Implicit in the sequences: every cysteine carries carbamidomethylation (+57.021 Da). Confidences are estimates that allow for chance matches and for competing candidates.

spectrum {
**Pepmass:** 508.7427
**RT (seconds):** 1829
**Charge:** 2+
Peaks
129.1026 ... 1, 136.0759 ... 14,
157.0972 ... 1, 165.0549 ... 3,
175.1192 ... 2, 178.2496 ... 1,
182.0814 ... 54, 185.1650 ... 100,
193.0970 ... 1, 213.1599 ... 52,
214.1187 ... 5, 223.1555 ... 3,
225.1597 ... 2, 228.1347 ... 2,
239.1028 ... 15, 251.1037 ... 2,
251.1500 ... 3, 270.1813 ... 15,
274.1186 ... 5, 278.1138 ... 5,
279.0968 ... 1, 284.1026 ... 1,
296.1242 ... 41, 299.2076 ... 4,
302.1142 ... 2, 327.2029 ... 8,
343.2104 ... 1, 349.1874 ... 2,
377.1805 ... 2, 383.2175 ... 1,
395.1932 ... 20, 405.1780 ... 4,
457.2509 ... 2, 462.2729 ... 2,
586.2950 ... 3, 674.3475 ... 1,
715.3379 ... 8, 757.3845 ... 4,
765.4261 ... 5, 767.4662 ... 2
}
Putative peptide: MQPEDLAGR [very likely, 85%]
Error: -4.7 ppm
Bond coverage: 2 of 8
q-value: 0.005
Precursor neutral mass: 1015.471 Da
Order not fixed by the main ion series: M1-Q2, P3-G8
Fragment matches: 175.12 (y1), 757.38 (y7)
Further peaks fit a co-eluting peptide: DWEENPAR [z=2] - 302.11 (b2), 343.21 (y3), 457.25 (y4), 586.30 (y5), 715.34 (y6)

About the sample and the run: The sample was obtained from Moorella thermoacetica ATCC 39073. Conditions of this sample: strain: ATCC 39073. The digestion used trypsin. Note that the data were acquired on Orbitrap Fusion Lumos with HCD fragmentation.